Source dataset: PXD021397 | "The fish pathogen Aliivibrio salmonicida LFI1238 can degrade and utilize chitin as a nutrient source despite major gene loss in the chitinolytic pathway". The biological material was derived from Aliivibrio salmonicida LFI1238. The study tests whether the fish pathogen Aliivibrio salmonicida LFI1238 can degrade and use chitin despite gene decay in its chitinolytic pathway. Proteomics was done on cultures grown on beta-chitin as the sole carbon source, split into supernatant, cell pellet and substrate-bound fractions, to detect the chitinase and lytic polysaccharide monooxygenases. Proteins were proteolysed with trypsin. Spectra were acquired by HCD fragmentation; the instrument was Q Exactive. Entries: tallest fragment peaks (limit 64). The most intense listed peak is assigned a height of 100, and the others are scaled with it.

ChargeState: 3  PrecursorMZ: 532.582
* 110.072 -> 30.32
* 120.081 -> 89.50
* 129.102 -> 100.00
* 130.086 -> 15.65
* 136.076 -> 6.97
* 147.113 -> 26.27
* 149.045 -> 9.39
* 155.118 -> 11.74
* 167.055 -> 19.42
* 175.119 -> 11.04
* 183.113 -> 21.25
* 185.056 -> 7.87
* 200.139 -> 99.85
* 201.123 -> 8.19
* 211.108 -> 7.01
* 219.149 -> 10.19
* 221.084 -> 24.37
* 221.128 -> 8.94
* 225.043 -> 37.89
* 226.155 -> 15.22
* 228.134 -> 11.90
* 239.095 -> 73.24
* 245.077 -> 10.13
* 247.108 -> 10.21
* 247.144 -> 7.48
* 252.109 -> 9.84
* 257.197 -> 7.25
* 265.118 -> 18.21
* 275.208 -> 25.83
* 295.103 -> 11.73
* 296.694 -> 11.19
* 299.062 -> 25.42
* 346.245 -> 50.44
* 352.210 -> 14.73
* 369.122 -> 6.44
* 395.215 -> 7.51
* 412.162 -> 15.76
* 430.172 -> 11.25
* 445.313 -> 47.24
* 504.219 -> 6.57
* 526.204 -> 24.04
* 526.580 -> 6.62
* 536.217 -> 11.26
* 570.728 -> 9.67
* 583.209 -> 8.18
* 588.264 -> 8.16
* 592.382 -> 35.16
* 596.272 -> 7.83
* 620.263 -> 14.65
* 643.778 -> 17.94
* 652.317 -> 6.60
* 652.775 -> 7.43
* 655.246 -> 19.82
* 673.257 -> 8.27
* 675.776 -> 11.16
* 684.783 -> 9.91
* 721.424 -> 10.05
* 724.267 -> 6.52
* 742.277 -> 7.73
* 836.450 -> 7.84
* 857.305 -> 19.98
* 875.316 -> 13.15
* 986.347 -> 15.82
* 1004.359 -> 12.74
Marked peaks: y1 (147.11), y2 (275.21), y3 (346.25), y4 (445.31), y5 (592.38), y5++ (296.69), y6 (721.42), y7 (836.45), y11++ (652.32), b3 (430.17), b5 (673.26), b7 (875.32), b8 (1004.36), y1-H2O (129.10), y1-NH3 (130.09), y2-H2O (257.20), y6-H2O++ (352.21), b3-H2O (412.16), b4-H2O (526.20), b5-H2O (655.25), b6-H2O (742.28), b7-H2O (857.31), b8-H2O (986.35), a2 (265.12), precursor-H2O+++ (526.58), internal AK (200.14), internal FV-CO (219.15), internal DE (245.08), internal FV (247.14), internal HN (252.11), imm H (110.07), imm F (120.08), imm Y (136.08)
Top candidate: EYHNESDEFVAKK (confident)
Mods: none
Molecular formula: C70H102N18O25
Intensity explained: 64%
Backbone bonds with an ion: 10 of 12
Protein match: Triosephosphate isomerase (tpiA, B6EPI8)
Observed mass: 1594.724 Da
Order taken from the database: E1-Y2, N4-E5